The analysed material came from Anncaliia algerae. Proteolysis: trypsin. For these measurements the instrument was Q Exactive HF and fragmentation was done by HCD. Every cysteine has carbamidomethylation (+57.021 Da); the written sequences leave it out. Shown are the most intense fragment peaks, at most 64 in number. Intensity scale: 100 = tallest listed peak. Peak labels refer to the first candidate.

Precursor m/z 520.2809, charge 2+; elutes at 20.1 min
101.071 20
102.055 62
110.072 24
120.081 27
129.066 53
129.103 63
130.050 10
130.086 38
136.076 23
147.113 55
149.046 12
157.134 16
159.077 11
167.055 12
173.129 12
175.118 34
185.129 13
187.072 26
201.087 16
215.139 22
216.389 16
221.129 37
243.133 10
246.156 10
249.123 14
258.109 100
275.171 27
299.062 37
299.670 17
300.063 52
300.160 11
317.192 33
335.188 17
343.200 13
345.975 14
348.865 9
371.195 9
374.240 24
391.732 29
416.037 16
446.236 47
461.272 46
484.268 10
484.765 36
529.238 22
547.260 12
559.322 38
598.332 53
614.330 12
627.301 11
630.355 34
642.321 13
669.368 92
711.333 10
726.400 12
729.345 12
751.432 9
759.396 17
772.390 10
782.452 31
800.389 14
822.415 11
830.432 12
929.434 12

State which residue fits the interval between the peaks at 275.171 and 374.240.
The two peaks differ by 99.069; this matches valine (V), residue mass 99.068.

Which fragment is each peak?
147.113 y(1) +K, 275.171 y(3) +GA, 374.240 y(4) +V, 461.272 y(5) +S, 598.332 y(6) +H, 299.670 y(6)²⁺, 669.368 y(7) +A, 335.188 y(7)²⁺, 782.452 y(8) +I, 391.732 y(8)²⁺, 484.765 y(10)²⁺ +GE, 129.066 b(2) +AG, 258.109 b(3) +E, 371.195 b(4) +I, 822.415 b(9), 129.103 y(1)-H2O, 130.086 y(1)-NH3, 101.071 a(2), 343.200 a(4), 157.134 int IA-CO, 159.077 int GE-CO, 185.129 int IA, 187.072 int GE, 215.139 int EI-CO, 243.133 int EI, 102.055 Imm-E, 110.072 Imm-H

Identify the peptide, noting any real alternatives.
1. AGEIAHSVGAK (99%)

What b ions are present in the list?
b2, b3, b4 and b9.

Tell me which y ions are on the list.
y1, y3, y4, y5, y6, y7, y8 and y10.

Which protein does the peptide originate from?
60S ribosomal protein L32 (H312_01300, A0A059F2R9), residues 93 to 103.

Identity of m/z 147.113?
That peak, m/z 147.113, is y(1): the last residue (K), charge 1+.